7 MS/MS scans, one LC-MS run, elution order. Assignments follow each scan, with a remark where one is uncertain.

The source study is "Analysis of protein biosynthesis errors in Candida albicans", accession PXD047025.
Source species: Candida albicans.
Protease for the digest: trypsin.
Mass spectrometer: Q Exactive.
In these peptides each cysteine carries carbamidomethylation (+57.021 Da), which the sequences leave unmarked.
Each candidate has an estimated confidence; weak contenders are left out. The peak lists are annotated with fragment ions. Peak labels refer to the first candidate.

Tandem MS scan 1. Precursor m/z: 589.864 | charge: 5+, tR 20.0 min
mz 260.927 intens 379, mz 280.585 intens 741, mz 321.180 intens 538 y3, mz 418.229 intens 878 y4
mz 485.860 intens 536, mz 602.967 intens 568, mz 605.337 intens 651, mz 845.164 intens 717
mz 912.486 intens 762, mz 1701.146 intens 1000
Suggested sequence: NAVHEGMSQYKQEQHTTGNEEEPSSK
Reliability: about even

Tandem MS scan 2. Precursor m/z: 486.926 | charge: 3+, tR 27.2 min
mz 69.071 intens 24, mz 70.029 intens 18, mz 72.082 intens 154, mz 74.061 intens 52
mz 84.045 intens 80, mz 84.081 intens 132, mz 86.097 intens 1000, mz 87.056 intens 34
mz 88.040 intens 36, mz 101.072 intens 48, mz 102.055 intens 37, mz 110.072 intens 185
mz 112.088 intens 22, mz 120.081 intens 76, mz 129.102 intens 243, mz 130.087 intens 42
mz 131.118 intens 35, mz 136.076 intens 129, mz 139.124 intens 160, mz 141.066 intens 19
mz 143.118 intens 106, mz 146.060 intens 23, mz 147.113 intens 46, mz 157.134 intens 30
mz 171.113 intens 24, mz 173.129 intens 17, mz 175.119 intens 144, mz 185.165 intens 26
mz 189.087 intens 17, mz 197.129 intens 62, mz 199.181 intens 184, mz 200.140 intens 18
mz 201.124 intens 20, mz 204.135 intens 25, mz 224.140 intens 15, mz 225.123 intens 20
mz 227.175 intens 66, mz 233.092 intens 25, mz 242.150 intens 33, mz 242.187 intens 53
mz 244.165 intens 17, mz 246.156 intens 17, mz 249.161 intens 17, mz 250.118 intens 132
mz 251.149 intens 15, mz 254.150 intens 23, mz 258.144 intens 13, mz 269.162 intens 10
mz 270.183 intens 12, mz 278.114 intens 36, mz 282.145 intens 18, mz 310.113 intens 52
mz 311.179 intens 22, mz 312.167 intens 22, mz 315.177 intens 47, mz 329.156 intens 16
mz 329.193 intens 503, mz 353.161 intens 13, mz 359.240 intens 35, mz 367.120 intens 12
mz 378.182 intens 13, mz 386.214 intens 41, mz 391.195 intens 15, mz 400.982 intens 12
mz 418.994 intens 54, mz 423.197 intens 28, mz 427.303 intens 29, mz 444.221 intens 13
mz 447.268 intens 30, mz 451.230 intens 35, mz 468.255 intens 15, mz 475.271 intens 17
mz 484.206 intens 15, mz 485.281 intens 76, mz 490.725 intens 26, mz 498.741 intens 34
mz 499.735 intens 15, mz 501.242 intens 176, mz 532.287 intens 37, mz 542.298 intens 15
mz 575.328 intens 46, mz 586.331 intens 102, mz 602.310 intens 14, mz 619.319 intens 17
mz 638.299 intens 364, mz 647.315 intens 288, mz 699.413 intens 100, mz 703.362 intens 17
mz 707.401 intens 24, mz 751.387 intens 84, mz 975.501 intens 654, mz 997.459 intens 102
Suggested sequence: no reliable match

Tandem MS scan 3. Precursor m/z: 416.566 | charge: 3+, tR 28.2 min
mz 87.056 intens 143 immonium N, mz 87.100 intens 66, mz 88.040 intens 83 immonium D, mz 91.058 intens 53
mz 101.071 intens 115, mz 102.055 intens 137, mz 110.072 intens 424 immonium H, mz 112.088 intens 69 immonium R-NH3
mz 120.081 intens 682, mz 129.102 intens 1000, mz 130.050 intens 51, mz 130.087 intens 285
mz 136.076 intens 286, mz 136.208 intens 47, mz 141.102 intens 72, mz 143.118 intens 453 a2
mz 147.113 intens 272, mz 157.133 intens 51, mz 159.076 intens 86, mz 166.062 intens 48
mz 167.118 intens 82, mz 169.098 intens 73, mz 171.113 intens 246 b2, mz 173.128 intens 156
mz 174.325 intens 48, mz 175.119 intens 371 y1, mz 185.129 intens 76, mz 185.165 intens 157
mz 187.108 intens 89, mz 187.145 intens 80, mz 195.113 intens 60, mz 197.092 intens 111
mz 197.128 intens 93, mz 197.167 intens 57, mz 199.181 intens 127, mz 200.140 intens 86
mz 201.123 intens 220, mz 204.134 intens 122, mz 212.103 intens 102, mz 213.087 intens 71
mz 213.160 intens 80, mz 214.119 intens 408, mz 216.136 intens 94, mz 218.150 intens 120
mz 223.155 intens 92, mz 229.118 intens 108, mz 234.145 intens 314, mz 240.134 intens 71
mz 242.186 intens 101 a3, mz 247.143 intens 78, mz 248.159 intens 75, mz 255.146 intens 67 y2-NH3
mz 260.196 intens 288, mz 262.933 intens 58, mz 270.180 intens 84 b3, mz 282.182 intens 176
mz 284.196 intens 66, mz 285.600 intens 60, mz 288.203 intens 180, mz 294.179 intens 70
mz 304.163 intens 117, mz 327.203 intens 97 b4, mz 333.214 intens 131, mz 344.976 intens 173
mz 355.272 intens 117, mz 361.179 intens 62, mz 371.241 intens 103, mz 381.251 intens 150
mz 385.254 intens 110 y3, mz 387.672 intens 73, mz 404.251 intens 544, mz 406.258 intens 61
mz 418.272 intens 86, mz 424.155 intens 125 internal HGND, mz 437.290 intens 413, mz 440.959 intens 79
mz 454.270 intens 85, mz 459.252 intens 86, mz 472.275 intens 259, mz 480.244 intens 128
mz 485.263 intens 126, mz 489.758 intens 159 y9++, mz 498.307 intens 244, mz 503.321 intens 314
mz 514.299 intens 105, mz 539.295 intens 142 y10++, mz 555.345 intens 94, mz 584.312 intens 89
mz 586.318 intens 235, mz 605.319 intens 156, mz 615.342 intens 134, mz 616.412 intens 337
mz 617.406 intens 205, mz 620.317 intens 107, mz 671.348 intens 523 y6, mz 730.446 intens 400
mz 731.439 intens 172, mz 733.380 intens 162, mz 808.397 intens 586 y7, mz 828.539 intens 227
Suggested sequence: VAVGIHGNDIPR
Reliability: more likely than not

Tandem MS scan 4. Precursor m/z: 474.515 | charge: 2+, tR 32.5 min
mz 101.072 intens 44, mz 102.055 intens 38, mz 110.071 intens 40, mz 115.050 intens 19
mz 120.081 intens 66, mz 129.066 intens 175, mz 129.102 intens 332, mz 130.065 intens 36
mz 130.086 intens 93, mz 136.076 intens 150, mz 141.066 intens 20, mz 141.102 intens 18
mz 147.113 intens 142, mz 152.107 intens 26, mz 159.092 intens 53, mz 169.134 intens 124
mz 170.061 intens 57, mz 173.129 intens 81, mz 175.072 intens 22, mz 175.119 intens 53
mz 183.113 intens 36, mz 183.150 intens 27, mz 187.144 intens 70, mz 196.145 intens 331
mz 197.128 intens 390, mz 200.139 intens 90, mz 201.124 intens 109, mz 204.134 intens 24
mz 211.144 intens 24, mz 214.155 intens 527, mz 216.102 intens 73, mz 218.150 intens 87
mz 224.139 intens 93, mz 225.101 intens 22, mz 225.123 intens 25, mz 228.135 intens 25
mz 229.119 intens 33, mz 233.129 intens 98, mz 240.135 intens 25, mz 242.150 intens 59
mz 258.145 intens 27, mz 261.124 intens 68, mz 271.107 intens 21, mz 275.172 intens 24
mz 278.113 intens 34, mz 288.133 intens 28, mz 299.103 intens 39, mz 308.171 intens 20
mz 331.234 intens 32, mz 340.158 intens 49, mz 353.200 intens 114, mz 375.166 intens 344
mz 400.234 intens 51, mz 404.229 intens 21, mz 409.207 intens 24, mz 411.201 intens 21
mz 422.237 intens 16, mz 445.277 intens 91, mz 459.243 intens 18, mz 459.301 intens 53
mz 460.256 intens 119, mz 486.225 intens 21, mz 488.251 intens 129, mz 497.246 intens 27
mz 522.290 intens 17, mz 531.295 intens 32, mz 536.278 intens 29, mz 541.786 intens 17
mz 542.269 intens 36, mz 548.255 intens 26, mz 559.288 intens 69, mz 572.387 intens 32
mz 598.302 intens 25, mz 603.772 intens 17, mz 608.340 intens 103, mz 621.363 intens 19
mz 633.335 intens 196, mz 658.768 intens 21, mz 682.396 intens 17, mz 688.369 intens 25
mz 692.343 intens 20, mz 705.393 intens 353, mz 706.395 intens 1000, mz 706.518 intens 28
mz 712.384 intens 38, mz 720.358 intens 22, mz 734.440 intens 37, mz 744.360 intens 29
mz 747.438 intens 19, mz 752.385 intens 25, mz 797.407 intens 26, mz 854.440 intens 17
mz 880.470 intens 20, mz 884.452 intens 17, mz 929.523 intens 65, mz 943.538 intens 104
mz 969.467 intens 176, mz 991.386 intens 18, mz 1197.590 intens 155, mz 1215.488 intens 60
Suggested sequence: no reliable match

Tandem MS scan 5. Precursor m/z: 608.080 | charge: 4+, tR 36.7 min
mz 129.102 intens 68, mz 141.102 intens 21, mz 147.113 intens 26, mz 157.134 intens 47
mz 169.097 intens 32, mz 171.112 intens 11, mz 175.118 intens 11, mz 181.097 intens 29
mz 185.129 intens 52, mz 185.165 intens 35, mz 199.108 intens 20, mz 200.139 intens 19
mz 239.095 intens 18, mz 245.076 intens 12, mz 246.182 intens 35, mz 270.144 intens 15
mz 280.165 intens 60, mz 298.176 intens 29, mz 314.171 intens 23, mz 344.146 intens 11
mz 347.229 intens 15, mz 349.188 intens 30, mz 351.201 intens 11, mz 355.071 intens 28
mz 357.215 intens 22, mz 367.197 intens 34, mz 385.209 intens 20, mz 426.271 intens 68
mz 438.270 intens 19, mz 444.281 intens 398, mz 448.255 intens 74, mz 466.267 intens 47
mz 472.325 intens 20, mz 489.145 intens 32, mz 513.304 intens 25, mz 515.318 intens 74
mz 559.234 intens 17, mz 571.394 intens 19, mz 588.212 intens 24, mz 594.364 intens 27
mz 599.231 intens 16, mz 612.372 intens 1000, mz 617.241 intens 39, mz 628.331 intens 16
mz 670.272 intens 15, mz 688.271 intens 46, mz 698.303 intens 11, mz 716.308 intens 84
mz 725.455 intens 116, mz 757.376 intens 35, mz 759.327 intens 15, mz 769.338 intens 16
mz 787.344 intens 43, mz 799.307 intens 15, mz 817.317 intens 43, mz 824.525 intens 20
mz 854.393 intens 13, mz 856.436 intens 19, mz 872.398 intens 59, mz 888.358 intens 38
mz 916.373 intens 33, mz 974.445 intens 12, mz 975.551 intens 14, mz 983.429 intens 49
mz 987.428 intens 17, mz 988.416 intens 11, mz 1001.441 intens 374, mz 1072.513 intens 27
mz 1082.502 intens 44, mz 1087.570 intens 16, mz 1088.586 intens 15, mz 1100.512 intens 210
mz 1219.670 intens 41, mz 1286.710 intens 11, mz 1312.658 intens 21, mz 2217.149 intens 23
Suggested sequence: unidentified
Part of the spectrum fits: IAEAKDEDEVIPAPTVK, 3+, precursor 608.99. Ions: 147.113 = y1 | 185.129 = b2 | 246.182 = y2 | 314.171 = b3 | 347.229 = y3 | 385.209 = b4 | 444.281 = y4 | 513.304 = b5 | 515.318 = y5 | 612.372 = y6 | 628.331 = b6 | 725.455 = y7 | 757.376 = b7 | 824.525 = y8 | 872.398 = b8 | 1001.441 = b9 | 1100.512 = b10 | 1312.658 = y12

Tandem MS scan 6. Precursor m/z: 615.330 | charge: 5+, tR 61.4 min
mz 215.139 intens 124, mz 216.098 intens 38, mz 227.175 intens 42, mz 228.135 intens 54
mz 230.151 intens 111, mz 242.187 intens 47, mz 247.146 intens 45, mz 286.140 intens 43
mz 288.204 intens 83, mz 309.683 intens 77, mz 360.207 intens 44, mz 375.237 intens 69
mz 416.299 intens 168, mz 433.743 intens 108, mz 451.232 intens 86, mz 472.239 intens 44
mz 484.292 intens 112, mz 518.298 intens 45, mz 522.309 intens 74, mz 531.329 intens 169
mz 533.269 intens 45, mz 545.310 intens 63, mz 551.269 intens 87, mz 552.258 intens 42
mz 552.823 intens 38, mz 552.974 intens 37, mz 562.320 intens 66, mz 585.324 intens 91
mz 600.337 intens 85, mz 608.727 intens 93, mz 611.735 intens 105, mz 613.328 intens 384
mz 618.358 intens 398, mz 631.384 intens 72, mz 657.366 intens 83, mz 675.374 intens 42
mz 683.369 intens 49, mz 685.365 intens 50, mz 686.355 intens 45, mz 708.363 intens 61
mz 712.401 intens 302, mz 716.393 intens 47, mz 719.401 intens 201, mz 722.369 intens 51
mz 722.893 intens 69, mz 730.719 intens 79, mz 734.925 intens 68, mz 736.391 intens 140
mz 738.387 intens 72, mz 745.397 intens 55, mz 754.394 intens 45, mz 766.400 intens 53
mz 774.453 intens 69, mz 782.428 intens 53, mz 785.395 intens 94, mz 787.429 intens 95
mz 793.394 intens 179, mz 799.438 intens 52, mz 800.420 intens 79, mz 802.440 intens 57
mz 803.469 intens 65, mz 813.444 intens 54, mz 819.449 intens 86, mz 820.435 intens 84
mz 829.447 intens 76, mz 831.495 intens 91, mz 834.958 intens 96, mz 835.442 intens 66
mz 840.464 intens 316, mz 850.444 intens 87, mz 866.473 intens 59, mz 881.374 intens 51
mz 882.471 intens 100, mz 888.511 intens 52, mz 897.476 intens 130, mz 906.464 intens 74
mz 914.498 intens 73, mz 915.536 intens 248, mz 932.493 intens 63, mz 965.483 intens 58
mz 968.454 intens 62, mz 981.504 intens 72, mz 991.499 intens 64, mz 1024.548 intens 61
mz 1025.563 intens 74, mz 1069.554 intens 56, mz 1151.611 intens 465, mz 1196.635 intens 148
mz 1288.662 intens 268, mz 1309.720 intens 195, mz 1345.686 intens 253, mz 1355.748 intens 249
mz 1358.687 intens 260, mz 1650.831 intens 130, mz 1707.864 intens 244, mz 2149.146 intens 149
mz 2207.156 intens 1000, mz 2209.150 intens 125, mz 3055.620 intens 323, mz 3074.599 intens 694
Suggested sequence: unassigned

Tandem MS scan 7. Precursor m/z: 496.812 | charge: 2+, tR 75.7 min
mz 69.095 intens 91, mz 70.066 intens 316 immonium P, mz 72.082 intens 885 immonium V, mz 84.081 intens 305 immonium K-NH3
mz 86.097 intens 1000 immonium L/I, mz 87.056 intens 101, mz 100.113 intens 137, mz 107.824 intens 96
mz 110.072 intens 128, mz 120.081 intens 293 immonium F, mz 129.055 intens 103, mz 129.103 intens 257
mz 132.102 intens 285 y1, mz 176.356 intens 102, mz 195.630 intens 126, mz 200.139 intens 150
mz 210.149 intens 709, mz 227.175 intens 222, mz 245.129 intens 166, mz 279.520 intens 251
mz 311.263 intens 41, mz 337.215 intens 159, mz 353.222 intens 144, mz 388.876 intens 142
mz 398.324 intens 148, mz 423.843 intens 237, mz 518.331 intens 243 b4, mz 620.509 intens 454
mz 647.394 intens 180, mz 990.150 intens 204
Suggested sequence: KIYIPFVI
Reliability: about even